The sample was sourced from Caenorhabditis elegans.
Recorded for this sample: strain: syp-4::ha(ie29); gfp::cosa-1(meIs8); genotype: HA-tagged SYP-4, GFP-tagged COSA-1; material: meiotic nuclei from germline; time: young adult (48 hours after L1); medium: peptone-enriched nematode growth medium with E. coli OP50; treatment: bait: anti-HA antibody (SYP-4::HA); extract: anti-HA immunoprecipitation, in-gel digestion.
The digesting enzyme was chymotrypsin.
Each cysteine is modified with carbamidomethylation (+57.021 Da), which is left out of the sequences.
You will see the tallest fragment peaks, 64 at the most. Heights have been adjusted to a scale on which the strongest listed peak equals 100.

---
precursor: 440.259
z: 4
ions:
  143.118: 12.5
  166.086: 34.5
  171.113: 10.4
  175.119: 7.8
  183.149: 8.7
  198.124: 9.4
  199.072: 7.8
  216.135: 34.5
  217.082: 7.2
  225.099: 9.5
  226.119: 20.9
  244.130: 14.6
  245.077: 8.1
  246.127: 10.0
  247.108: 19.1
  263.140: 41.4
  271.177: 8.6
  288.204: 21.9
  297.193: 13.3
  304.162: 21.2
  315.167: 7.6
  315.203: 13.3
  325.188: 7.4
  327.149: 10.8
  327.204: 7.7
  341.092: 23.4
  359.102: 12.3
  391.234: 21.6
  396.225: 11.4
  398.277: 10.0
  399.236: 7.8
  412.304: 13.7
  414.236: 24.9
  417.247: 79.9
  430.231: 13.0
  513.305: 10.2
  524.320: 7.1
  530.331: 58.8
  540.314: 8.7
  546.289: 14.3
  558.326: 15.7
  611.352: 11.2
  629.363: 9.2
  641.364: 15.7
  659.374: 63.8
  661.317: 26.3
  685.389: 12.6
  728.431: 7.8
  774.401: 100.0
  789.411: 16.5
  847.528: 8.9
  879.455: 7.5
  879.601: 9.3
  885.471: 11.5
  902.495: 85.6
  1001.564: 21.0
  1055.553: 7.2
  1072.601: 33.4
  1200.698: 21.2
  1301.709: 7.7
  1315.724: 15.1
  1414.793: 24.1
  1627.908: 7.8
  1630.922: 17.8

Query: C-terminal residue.
It is leucine or isoleucine (L/I).

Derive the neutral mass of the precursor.
In daltons, 1757.007, from (m/z − 1.00728) × 4.

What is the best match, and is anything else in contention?
KSKVDKAVKDELERL
Certainty: 99%

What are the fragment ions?
y2 (288.204), y3 (417.247), y4 (530.331), y5 (659.374), y6 (774.401), y7 (902.495), y8 (1001.564), y9 (1072.601), y10 (1200.698), y11 (1315.724), y12 (1414.793), b2 (216.135), b5 (558.326), y2-NH3 (271.177), y3-H2O (399.236), y4-NH3 (513.305), y5-H2O (641.364), y7-NH3 (885.471), b2-H2O (198.124), b3-NH3 (327.204), b5-H2O (540.314), int. AV-CO (143.118), int. AV (171.113), int. DE-CO (217.082), int. DK (244.130), int. DE (245.077), int. SKV-H2O (297.193), int. DKA (315.167), int. SKV (315.203), int. VDKA (414.236), int. SKVD (430.231)

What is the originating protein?
Pumilio domain-containing protein 12 (puf-12, Q09622), residues 48 to 62.

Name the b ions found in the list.
b2 and b5.